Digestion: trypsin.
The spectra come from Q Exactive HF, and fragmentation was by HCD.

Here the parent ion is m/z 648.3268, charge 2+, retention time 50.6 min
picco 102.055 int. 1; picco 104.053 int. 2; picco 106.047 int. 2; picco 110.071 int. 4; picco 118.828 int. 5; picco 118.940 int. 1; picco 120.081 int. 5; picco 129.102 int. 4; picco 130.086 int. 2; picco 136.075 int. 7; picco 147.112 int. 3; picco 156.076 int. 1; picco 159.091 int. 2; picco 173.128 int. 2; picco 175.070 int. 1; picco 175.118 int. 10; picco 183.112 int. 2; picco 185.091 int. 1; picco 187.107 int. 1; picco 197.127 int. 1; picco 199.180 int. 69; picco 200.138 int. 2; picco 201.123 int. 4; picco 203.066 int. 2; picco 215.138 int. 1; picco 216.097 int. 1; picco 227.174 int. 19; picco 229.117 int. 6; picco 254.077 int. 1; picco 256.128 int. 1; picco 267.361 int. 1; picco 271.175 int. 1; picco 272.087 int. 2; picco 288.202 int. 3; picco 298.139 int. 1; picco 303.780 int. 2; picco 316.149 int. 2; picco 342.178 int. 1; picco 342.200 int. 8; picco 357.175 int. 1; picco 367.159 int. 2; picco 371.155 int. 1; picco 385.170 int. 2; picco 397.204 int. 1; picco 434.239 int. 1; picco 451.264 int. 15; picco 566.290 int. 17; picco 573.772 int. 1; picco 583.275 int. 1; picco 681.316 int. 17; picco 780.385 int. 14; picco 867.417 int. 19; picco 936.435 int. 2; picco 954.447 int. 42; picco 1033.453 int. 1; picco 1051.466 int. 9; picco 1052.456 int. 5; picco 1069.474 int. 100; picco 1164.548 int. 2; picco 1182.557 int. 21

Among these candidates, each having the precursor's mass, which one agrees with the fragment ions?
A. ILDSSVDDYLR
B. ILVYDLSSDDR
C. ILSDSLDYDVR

Candidate A. Counting the matched b and y ions gives 12 for A, 4 for B and 6 for C.

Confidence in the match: 0.99
Ions assigned:
1069.474 → y(9)
199.180 → a(2)
954.447 → y(8)
1182.557 → y(10)
227.174 → b(2)
867.417 → y(7)
681.316 → y(5)
566.290 → y(4)
451.264 → y(3)
780.385 → y(6)
175.118 → y(1)
1051.466 → y(9)-H2O
342.200 → b(3)
136.075 → imm(Y)
229.117 → internal-LD
1052.456 → y(9)-NH3
201.123 → internal-LD-CO
288.202 → y(2)
936.435 → y(8)-H2O
203.066 → internal-DS
1164.548 → y(10)-H2O
316.149 → internal-LDS
434.239 → y(3)-NH3
298.139 → internal-LDS-H2O
175.070 → internal-SS
271.175 → y(2)-NH3
187.107 → internal-SV
583.275 → y(10)-NH3++